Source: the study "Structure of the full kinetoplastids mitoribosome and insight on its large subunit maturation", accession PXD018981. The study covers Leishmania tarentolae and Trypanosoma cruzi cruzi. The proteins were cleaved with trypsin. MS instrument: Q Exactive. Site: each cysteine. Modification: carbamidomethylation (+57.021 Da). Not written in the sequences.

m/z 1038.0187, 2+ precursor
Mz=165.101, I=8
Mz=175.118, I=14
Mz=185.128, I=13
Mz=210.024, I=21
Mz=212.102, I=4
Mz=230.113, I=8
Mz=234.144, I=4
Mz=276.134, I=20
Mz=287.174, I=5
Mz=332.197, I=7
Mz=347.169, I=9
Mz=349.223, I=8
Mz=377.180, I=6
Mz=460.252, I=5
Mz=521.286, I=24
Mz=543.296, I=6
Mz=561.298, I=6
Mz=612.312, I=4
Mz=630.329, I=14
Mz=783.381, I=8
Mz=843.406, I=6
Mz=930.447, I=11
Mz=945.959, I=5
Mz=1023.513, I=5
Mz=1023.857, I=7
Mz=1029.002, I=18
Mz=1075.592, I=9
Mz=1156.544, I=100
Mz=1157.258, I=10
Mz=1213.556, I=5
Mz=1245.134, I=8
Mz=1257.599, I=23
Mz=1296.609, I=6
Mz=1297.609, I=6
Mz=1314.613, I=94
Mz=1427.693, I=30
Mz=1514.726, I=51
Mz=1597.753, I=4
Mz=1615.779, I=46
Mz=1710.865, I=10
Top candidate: IAFQTSLGTPEFFDMSKR
Reliability: high, 99%
Chemical formula: C94H143N23O28S
Explained intensity: 83%
Backbone bonds with an ion: 12 of 17
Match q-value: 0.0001
Neutral mass: 2074.023 Da
Order not shown by the fragments: I1-A2, P10-E11, F13-D14, M15-K17
Assigned peaks:
ion	m/z
y1	175.118
y4	521.286
y6	783.381
y7	930.447
y9	1156.544
y10	1257.599
y11	1314.613
y12	1427.693
y13	1514.726
y14	1615.779
y16²⁺	945.959
b2	185.128
b3	332.197
b4	460.252
b5	561.298
y11-H2O	1296.609
y14-H2O	1597.753
b5-H2O	543.296
b6-H2O	630.329
prec-H2O²⁺	1029.002
internal QT-H2O	212.102
internal QT	230.113
internal FQ	276.134
internal AFQ	347.169
internal FQT	377.180
y11-H2O+i	1297.609